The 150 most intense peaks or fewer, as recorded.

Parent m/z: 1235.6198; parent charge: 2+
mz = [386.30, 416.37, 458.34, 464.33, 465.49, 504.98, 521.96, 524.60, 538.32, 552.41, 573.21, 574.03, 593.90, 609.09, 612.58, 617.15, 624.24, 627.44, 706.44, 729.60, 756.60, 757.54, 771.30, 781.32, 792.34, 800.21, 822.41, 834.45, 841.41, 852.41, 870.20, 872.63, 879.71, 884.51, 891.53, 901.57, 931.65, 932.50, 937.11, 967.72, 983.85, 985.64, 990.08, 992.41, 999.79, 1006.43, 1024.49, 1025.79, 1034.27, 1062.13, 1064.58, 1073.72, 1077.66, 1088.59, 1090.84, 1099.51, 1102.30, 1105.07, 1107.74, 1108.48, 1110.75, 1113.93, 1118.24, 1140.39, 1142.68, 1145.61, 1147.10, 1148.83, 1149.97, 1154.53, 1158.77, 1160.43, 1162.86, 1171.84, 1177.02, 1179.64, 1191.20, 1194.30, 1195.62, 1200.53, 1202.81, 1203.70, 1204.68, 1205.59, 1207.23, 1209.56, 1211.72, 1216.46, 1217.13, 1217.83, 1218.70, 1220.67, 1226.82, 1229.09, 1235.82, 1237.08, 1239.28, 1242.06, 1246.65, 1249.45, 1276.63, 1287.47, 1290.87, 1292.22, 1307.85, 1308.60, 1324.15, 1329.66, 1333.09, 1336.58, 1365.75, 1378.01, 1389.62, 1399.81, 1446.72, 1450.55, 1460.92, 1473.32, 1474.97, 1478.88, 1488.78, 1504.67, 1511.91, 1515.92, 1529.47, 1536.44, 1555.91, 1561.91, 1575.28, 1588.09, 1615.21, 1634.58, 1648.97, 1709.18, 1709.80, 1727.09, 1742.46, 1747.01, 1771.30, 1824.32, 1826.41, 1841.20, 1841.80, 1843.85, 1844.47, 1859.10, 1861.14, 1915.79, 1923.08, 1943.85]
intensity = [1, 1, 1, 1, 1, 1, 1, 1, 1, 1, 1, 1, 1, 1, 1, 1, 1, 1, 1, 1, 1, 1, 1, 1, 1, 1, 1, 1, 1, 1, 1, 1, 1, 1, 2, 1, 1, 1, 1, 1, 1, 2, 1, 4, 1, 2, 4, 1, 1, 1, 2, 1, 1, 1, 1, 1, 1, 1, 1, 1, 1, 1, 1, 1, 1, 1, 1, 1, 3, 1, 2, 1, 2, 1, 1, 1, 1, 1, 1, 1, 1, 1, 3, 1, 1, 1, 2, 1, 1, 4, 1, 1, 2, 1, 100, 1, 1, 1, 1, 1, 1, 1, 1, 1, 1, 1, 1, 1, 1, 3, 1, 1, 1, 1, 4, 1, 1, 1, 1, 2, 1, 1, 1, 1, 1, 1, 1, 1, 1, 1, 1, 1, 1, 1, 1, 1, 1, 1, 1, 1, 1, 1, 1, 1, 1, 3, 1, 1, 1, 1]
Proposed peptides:
1. GP(+15.99)P(+15.99)GSAGAPGKDGLNGLP(+15.99)GPIGP(+15.99)P(+15.99)GPR (0.20)
2. GP(+15.99)P(+15.99)GSAGAPGKDGLNGLP(+15.99)GPIGP(+15.99)PGP(+15.99)R (0.20)
3. GP(+15.99)P(+15.99)GSAGAPGKDGLNGLP(+15.99)GPIGPP(+15.99)GP(+15.99)R (0.20)
4. GPP(+15.99)GSAGAP(+15.99)GKDGLNGLP(+15.99)GPIGP(+15.99)P(+15.99)GPR (0.05)
Fragment matches (first sequence):
m/z 992.41: y10
m/z 1446.72: y15
m/z 1024.49: b12
m/z 1859.10: b21
m/z 1162.86: y12
m/z 1478.88: b17
m/z 1064.58: b13-NH3
m/z 891.53: b11-H2O
m/z 1006.43: b12-H2O
m/z 1226.82: precursor-H2O++
m/z 1747.01: y18
m/z 1308.60: b15
m/z 1843.85: y19
m/z 1088.59: y11-NH3
m/z 1207.23: y26++
m/z 1145.61: y12-NH3
m/z 879.71: y9
m/z 1365.75: b16
m/z 822.41: y8
m/z 612.58: y6
m/z 1148.83: b26++
m/z 1561.91: y16
m/z 627.44: b8
m/z 781.32: b10
m/z 1276.63: y13
m/z 706.44: b9-H2O
m/z 1648.97: b19

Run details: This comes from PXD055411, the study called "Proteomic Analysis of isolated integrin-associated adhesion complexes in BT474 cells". Source species: Homo sapiens. The sample: strain: BT474; material: isolated integrin-associated adhesion complexes. Which instrument? LTQ FT. Expect fragment mass errors of up to 0.5 m/z.